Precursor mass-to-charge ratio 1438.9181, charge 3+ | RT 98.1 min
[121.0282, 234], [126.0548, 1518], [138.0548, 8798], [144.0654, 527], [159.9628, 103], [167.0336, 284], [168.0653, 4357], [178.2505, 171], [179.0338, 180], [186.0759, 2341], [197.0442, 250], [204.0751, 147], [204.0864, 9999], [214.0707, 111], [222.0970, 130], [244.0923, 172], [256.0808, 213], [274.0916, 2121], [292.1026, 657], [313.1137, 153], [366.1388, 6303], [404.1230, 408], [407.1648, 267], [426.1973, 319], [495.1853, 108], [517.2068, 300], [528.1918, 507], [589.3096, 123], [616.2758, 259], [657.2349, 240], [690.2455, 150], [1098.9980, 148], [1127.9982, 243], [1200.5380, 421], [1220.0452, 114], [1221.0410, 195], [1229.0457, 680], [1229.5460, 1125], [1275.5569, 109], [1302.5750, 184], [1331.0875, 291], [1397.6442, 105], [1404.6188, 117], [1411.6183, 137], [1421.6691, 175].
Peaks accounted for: {"138.0548": "ox HexNAc fragment", "144.0654": "ox HexNAc fragment", "168.0653": "ox HexNAc-2H2O", "186.0759": "ox HexNAc-H2O", "204.0864": "ox HexNAc", "244.0923": "b2", "274.0916": "ox NeuAc-H2O", "292.1026": "ox NeuAc", "366.1388": "ox HexHexNAc", "404.1230": "b3", "517.2068": "b4", "528.1918": "ox Hex2HexNAc", "616.2758": "b5", "657.2349": "ox HexHexNAcNeuAc", "1098.9980": "Y0^2", "1200.5380": "Y1^2"}
Best match: DQC(cam)IVDDITYNVN(HexNAc5Hex5NeuAc1)DTFHK with an M+1 precursor [very likely, 90%]
PTMs: carbamidomethylation on C3 and an N-glycan of composition HexNAc5Hex5NeuAc1 on N13 | Intensity explained: 83% | Bond coverage: 4 of 17 | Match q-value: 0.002 | Protein: Fibronectin (FN1, P02751) | Location: 516-533 | Species: Homo sapiens | Precursor neutral mass: 4313.732 Da (M+1 peak) | Residues the ladder does not order: D1-Q2, D6-K18

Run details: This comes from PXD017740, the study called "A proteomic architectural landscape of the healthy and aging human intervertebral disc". Organism: Homo sapiens. Sample conditions: material: intervertebral disc; extract: 4M guanidine hydrochloride extract, tryptic peptides; fraction: high pH reversed-phase fraction 2. The enzyme used for digestion was trypsin. Fragmentation: HCD; instrument: Orbitrap Fusion Lumos.